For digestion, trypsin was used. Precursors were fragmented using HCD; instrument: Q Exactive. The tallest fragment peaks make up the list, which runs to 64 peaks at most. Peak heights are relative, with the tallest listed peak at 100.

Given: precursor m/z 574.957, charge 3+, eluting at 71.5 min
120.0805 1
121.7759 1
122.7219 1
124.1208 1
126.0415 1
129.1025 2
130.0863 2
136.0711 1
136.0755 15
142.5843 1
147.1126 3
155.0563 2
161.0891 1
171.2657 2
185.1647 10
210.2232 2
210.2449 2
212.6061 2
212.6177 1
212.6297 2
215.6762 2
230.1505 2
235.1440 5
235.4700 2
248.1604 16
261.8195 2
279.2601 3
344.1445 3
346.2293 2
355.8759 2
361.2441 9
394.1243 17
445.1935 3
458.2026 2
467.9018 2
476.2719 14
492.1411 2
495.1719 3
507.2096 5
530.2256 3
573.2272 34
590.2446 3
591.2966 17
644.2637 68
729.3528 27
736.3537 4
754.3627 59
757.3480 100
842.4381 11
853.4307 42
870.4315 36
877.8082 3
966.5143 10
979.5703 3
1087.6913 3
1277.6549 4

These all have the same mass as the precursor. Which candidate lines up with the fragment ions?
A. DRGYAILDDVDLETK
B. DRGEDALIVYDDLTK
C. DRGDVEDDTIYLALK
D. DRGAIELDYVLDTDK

B
Tally of matched b and y ions: 2 for A, 13 for B, 1 for C and 4 for D.

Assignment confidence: secure
Peaks accounted for: y1 = 147.1126 | y2 = 248.1604 | y3 = 361.2441 | y4 = 476.2719 | y5 = 591.2966 | y6 = 754.3627 | y7 = 853.4307 | y8 = 966.5143 | b4 = 458.2026 | b5 = 573.2272 | b6 = 644.2637 | b7 = 757.3480 | b8 = 870.4315 | y1-H2O = 129.1025 | y1-NH3 = 130.0863 | y2-H2O = 230.1505 | y6-H2O = 736.3537 | b13-H2O^2+ = 729.3528 | a8 = 842.4381 | DDL internal = 344.1445 | YDD internal = 394.1243 | DDLT internal = 445.1935 | YDDL internal = 507.2096 | Y immonium = 136.0755